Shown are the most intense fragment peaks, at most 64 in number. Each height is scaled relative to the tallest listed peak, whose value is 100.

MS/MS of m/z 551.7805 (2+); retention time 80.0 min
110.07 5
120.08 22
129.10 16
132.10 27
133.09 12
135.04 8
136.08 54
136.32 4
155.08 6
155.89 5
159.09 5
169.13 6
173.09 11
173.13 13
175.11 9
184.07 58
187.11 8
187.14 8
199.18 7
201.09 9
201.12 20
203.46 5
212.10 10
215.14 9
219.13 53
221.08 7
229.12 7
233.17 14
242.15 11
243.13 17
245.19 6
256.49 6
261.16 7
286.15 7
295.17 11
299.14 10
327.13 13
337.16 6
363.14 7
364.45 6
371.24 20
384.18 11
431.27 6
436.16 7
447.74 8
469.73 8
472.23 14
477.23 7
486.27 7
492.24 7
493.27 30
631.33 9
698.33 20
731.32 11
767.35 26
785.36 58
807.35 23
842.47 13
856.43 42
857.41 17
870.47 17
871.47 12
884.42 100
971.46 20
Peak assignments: y1 +L (132.10), y2 +S (219.13), y6 (631.33), b2 +RE (286.15), b3 +W (472.23), b5 +PE (698.33), b6 +S (785.36), b7 +V (884.42), b8 +S (971.46), y2-H2O (201.12), b6-H2O (767.35), b6-H2O++ (384.18), b8-H2O++ (477.23), a7 (856.43), immonium W (159.09)
Plausible peptides:
* REWPESVSL, 99%
Mods: none
Molecular formula: C49H75N13O16
Theoretical neutral mass: 1101.5455 Da
Backbone bonds with an ion: 6 of 8
Species: Homo sapiens

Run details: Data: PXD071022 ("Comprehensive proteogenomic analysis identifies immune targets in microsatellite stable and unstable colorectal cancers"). Sample organism: Homo sapiens. Experimental condition: material: primary tumor tissue (colon); clinical group: colorectal adenocarcinoma; extract: HLA class I peptides (W6/32 immunoprecipitation). Enzyme field: none; sample not digested. Mass spectrometer: Orbitrap Ascend.